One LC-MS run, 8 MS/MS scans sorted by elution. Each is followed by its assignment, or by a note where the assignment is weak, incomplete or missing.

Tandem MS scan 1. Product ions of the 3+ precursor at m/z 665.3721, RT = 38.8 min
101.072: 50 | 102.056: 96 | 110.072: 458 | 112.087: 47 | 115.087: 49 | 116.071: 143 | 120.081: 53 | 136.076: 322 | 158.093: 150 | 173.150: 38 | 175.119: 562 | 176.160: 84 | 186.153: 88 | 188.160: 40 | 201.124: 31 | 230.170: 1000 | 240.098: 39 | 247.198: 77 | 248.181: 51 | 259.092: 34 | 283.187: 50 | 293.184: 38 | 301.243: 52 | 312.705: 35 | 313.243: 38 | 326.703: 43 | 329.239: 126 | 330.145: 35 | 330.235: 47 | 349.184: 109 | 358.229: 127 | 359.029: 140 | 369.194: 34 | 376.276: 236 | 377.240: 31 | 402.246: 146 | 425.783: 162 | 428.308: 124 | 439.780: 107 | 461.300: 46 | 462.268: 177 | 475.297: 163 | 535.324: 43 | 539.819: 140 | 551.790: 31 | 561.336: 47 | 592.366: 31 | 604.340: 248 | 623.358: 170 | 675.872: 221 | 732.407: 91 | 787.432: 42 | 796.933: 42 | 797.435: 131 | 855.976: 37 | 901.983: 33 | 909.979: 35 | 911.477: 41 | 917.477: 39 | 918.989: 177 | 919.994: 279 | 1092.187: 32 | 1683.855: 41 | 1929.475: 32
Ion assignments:
* 175.119 = y1 +R
* 402.246 = y3 +QV
* 787.432 = y6 +E[Methyl]LE
* 358.229 = b1 +[TMT6plex]-Q
* 439.780 = b3 2+ +K[TMT6plex]Y
* 475.297 = b4 2+ +A
* 539.819 = b5 2+ +E
* 604.340 = b6 2+ +E
* 675.872 = b7 2+ +E[Methyl]
* 732.407 = b8 2+ +L
* 796.933 = b9 2+ +E
* 158.093 = y1-NH3
* 901.983 = b11-NH3 2+
* 330.235 = a1
* 592.366 = int K[TMT6plex]YA
* 101.072 = imm Q
* 102.056 = imm E
* 112.087 = imm R-NH3
* 136.076 = imm Y
* 230.170 = intact tag
Rank 1: [TMT6plex]-QK[TMT6plex]YAEEE[Methyl]LEQVR
Reliability: high, 85%
Alternatives: none in contention
Calculated mass: 1993.0886 Da
Mass error: +2.9 ppm
Residues whose order the peaks leave open: K2-Y3, Q10-V11

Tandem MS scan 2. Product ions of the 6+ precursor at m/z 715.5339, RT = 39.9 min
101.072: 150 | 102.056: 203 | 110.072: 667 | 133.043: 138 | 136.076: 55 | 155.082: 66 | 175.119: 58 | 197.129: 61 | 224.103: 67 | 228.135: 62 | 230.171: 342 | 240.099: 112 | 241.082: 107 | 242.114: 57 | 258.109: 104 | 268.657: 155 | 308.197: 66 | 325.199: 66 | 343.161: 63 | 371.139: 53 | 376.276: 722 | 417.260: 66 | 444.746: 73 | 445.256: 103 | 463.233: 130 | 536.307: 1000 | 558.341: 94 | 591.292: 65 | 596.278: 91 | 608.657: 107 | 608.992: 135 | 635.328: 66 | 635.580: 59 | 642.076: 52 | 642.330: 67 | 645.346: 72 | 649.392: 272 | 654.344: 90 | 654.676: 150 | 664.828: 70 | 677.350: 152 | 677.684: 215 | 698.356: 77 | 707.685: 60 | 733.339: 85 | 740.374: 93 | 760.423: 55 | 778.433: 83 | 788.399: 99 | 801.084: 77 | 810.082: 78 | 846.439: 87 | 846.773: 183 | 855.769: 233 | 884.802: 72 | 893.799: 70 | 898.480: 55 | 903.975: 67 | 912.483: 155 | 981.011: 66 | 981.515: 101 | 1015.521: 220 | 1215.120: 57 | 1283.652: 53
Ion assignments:
* 376.276 = y1 +K[TMT6plex]
* 536.307 = y2 +C[Carbamidomethyl]
* 268.657 = y2 2+
* 649.392 = y3 +L
* 325.199 = y3 2+
* 778.433 = y4 +E
* 912.483 = b11 2+
* 608.657 = b11 3+
* 981.011 = b12 2+ +H
* 654.344 = b12 3+
* 707.685 = b13 3+ +C[Carbamidomethyl]
* 810.082 = b16 3+ +PPL
* 855.769 = b17 3+ +H
* 760.423 = y4-H2O
* 444.746 = y5-H2O 2+
* 903.975 = b11-NH3 2+
* 228.135 = int VQ
* 240.099 = int QE-H2O
* 258.109 = int QE
* 308.197 = int PPL
* 445.256 = int PPLH
* 558.341 = int PPLHI
* 101.072 = imm Q
* 102.056 = imm E
* 110.072 = imm H
* 133.043 = imm C(cam)
* 136.076 = imm Y
* 230.171 = intact tag
* 608.992 = b11 3+ iso1
* 654.676 = b12 3+ iso1
* 981.515 = b12 2+ iso1
Rank 1: [TMT6plex]-RESEK[TMT6plex]ENYLSEHC[Carbamidomethyl]PPLHIP[Oxidation]GSMSEVQELC[Carbamidomethyl]K[TMT6plex] picked at isotope +1
Reliability: low, 55%
Alternatives: [TMT6plex]-RESEK[TMT6plex]ENYLSEHC[Carbamidomethyl]PPLHIPGSM[Oxidation]SEVQELC[Carbamidomethyl]K[TMT6plex] picked at isotope +1, very low, 25%
The peaks do not settle the modification site.

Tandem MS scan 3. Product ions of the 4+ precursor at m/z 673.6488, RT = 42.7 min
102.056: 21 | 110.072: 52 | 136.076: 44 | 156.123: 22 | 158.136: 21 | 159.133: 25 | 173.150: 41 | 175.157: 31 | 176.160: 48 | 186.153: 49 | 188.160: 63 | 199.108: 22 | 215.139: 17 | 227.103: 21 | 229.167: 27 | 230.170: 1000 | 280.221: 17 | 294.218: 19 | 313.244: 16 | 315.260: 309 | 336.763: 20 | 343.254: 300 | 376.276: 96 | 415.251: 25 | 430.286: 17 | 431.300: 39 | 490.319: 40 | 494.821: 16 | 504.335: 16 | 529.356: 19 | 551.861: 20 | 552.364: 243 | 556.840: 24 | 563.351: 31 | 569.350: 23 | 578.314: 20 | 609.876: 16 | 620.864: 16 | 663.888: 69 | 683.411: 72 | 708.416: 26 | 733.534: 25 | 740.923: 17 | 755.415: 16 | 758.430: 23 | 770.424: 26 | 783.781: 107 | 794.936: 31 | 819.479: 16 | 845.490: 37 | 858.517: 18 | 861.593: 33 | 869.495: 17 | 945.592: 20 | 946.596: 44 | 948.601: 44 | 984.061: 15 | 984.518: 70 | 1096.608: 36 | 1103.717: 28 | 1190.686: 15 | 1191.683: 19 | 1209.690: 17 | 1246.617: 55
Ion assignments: none
Rank 1: unidentified

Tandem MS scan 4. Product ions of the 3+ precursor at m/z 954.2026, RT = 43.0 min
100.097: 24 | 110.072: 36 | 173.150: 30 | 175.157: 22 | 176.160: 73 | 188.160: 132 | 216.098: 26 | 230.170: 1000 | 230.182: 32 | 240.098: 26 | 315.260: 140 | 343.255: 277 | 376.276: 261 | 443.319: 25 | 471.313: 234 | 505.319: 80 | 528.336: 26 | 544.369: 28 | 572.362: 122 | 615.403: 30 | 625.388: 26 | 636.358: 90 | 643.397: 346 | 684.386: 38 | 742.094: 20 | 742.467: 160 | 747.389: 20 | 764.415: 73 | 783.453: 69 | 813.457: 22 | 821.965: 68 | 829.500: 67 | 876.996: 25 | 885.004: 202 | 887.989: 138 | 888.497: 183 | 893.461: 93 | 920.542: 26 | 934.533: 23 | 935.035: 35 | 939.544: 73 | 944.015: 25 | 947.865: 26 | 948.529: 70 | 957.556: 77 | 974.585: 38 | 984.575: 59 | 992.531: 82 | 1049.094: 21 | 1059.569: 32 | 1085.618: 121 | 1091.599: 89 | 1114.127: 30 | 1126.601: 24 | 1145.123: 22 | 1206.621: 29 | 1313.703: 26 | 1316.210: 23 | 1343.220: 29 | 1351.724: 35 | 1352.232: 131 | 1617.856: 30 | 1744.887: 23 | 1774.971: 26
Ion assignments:
* 376.276 = y1 +K[TMT6plex]
* 505.319 = y2 +E
* 636.358 = y3 +M
* 764.415 = y4 +Q
* 893.461 = y5 +E
* 992.531 = y6 +V
* 1091.599 = y7 +V
* 1206.621 = y8 +D
* 1774.971 = y11 +PNK[TMT6plex]
* 887.989 = y11 2+
* 1059.569 = y14 2+ +SQQ
* 343.255 = b1 +[TMT6plex]-L
* 471.313 = b2 +Q
* 572.362 = b3 +T
* 643.397 = b4 +A
* 742.467 = b5 +V
* 829.500 = b6 +S
* 957.556 = b7 +Q
* 1085.618 = b8 +Q
* 885.004 = b12 2+
* 934.533 = b13 2+ +V
* 747.389 = y4-NH3
* 625.388 = b4-H2O
* 939.544 = b7-H2O
* 315.260 = a1
* 443.319 = a2
* 544.369 = a3
* 615.403 = a4
* 947.865 = parent-H2O 3+
* 216.098 = int SQ
* 684.386 = int PNK[TMT6plex]D
* 783.453 = int PNK[TMT6plex]DV
* 230.170 = intact tag
* 888.497 = y11 2+ iso1
* 935.035 = b13 2+ iso1
Rank 1: [TMT6plex]-LQTAVSQQPNK[TMT6plex]DVVEQMEK[TMT6plex] picked at isotope +1
Reliability: very high, 99%
Alternatives: none in contention
Calculated mass: 2858.5780 Da
Residues whose order the peaks leave open: P9-K11

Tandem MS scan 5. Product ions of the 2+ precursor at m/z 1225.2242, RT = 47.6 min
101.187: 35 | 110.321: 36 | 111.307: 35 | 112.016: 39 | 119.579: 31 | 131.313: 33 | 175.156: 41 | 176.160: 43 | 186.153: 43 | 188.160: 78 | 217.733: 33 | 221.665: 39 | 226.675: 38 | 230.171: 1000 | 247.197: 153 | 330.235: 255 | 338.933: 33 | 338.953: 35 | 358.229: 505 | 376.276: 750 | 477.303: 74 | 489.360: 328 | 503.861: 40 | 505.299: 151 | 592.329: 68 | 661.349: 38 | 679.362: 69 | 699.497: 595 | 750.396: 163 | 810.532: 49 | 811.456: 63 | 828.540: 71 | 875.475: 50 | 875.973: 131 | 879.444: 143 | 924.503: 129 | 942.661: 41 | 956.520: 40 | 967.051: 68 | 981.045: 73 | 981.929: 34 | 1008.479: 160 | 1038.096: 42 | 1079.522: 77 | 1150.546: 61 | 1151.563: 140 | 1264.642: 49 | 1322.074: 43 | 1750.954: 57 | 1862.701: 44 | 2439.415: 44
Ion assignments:
* 376.276 = y1 +K[TMT6plex]
* 489.360 = y2 +I
* 699.497 = y4 +PI
* 828.540 = y5 +E
* 358.229 = b1 +[TMT6plex]-Q
* 505.299 = b2 +F
* 592.329 = b3 +S
* 679.362 = b4 +S
* 750.396 = b5 +A
* 879.444 = b6 +E
* 1008.479 = b7 +E
* 1079.522 = b8 +A
* 875.475 = b12 2+
* 810.532 = y5-H2O
* 661.349 = b4-H2O
* 330.235 = a1
* 477.303 = a2
* 230.171 = intact tag
* 875.973 = b12 2+ iso1
Rank 1: [TMT6plex]-QFSSAEEAALK[TMT6plex]EPIIK[TMT6plex] picked at isotope +1
Reliability: very high, 99%
Alternatives: none in contention
Calculated mass: 2447.4244 Da
Residues whose order the peaks leave open: A9-K11, P13-I14

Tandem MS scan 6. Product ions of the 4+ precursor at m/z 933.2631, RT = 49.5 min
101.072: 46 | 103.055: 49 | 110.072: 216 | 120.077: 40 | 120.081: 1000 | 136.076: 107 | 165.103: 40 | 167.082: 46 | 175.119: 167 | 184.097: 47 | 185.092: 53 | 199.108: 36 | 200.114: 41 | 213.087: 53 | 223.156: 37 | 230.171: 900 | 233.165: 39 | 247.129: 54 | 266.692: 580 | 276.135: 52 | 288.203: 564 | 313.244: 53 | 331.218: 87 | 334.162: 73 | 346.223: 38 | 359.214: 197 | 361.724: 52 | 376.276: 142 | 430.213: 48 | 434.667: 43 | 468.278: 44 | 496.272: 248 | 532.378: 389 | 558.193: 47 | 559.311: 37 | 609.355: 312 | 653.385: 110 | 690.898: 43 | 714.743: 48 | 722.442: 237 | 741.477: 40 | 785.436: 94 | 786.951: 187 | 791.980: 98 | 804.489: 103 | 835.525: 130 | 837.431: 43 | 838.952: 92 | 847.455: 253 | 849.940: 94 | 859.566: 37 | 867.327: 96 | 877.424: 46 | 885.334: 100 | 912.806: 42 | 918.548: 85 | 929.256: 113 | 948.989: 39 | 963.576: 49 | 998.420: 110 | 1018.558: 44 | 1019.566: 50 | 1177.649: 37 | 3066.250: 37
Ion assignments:
* 175.119 = y1 +R
* 532.378 = y2 +K[TMT6plex]
* 266.692 = y2 2+
* 847.455 = y13 2+
* 359.214 = b1 +[TMT6plex]-E
* 496.272 = b2 +H
* 609.355 = b3 +I
* 722.442 = b4 +I
* 361.724 = b4 2+
* 835.525 = b5 +I
* 963.576 = b6 +Q
* 804.489 = b9 2+ +WTK[TMT6plex]
* 1018.558 = b13 2+
* 838.952 = y13-NH3 2+
* 331.218 = a1
* 468.278 = a2
* 101.072 = imm Q
* 110.072 = imm H
* 136.076 = imm Y
* 230.171 = intact tag
Rank 1: [TMT6plex]-EHIIIQWTK[TMT6plex]PESDGGNEISNYLVDK[TMT6plex]R picked at isotope +1
Reliability: high, 90%
Alternatives: none in contention
Calculated mass: 3728.0142 Da
Residues whose order the peaks leave open: W7-K9, P10-D13, G14-D24

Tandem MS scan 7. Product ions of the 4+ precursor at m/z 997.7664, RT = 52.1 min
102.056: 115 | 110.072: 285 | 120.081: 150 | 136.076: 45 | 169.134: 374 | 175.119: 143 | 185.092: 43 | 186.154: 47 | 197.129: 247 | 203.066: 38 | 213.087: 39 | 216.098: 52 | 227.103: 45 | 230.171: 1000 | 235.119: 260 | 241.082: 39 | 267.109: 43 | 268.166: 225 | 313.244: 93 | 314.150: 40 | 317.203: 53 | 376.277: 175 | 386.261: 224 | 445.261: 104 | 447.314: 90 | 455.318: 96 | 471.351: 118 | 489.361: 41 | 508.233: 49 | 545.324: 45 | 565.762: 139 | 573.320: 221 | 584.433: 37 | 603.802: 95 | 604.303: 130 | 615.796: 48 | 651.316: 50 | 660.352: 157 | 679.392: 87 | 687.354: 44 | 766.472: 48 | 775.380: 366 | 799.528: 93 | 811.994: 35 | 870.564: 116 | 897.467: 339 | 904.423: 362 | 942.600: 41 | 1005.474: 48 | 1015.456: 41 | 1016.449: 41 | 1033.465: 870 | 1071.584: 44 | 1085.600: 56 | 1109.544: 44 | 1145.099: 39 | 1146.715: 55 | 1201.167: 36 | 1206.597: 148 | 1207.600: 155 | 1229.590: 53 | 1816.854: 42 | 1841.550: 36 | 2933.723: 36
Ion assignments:
* 175.119 = y1 +R
* 679.392 = y5
* 897.467 = y7 +MS
* 1109.544 = y9 +PD
* 1206.597 = y10 +P
* 603.802 = y10 2+
* 317.203 = b1 +[TMT6plex]-S
* 445.261 = b2 +Q
* 573.320 = b3 +Q
* 660.352 = b4 +S
* 775.380 = b5 +D
* 904.423 = b6 +E
* 1033.465 = b7 +E
* 1229.590 = b9 +PV
* 1085.600 = b16 2+
* 1015.456 = b7-H2O
* 545.324 = a3
* 1005.474 = a7
* 169.134 = int PV-CO
* 185.092 = int SP
* 197.129 = int PV
* 203.066 = int SD
* 213.087 = int PD
* 216.098 = int QS
* 227.103 = int EP
* 235.119 = int PH
* 268.166 = int PVA
* 455.318 = int K[TMT6plex]P
* 471.351 = int LK[TMT6plex]
* 584.433 = int LLK[TMT6plex]
* 102.056 = imm E
* 110.072 = imm H
* 120.081 = imm F
* 230.171 = intact tag
* 604.303 = y10 2+ iso1
* 1207.600 = y10 iso1
Rank 1: [TMT6plex]-SQQSDEEPVAASQLLK[TMT6plex]PHTTSSPPDMSPFFLR picked at isotope +2
Reliability: high, 90%
Alternatives: none in contention
Calculated mass: 3985.0297 Da
Residues whose order the peaks leave open: P8-V9, A10-K16, P17-S22, P24-D25, M26-S27, P28-L31

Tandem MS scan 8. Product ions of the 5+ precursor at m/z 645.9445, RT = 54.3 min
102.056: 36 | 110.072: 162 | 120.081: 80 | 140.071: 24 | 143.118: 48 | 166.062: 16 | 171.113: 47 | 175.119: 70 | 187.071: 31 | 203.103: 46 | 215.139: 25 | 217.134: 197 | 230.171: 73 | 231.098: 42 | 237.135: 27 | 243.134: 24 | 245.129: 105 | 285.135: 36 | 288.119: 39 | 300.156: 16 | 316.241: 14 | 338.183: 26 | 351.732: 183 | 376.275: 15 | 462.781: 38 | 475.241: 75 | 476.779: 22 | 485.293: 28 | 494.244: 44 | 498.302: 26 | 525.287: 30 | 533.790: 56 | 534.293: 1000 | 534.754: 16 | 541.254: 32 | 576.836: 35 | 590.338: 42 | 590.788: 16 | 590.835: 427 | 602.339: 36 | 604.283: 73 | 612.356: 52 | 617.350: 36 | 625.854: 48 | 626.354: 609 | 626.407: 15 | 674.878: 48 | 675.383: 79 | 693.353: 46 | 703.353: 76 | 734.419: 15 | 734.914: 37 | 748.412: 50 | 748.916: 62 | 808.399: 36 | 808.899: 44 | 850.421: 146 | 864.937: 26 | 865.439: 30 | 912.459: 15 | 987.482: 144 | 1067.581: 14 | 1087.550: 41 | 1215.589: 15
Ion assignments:
* 175.119 = y1 +R
* 338.183 = y2 +Y
* 475.241 = y3 +H
* 604.283 = y4 +E
* 703.353 = y5 +V
* 850.421 = y6 +F
* 987.482 = y7 +H
* 494.244 = y7 2+
* 1215.589 = y9 +EV
* 693.353 = y11 2+ +GL
* 808.399 = y13 2+ +TE
* 864.937 = y14 2+ +I
* 351.732 = b2 2+ +[TMT6plex]-K[TMT6plex]D
* 476.779 = b4 2+ +YS
* 1067.581 = b5 +D
* 534.293 = b5 2+
* 590.835 = b6 2+ +L
* 626.354 = b7 2+ +A
* 674.878 = b8 2+ +P
* 748.412 = b9 2+ +F
* 525.287 = b5-H2O 2+
* 617.350 = b7-H2O 2+
* 143.118 = int GL-CO
* 171.113 = int GL
* 187.071 = int EG
* 203.103 = int TE-CO
* 215.139 = int IT
* 217.134 = int PF-CO
* 231.098 = int TE
* 237.135 = int VH
* 243.134 = int LE
* 245.129 = int PF
* 285.135 = int HF
* 288.119 = int TEG
* 300.156 = int DLA
* 102.056 = imm E
* 110.072 = imm H
* 120.081 = imm F
* 230.171 = intact tag
* 675.383 = b8 2+ iso1
* 748.916 = b9 2+ iso1
* 808.899 = y13 2+ iso1
* 865.439 = y14 2+ iso1
Rank 1: [TMT6plex]-K[TMT6plex]DYSDLAPFITEGLEVHFVEHYR picked at isotope +2
Reliability: very high, 99%
Alternatives: none in contention
Calculated mass: 3222.6755 Da
Residues whose order the peaks leave open: K1-D2, Y3-S4, T11-E12, G13-L14, E15-V16

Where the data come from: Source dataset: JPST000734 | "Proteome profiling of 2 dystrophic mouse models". Sample: Mus musculus. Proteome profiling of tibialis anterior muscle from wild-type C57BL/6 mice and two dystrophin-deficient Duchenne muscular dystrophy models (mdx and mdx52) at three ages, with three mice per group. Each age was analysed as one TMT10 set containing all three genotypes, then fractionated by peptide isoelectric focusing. Experimental condition: strain: C57BL/6 background; material: tibialis anterior muscle; health: mixed: healthy and Duchenne muscular dystrophy models; time: 16 weeks of age; multiplexed genotypes: wild type, mdx, mdx52 (3 mice each); fraction: IEF fraction 72. Cleaved with trypsin. Instrument: Q Exactive, HCD.